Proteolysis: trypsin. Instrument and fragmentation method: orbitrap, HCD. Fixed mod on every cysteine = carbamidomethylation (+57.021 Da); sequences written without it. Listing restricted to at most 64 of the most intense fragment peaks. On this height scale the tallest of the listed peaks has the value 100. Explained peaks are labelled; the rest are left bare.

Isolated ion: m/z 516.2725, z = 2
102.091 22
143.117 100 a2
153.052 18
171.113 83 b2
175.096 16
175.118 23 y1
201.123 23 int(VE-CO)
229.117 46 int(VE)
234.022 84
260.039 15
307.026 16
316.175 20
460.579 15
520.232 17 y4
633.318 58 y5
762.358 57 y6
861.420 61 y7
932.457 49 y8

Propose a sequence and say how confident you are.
{"VAVELDETR": "almost certain"}

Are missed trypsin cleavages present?
Zero.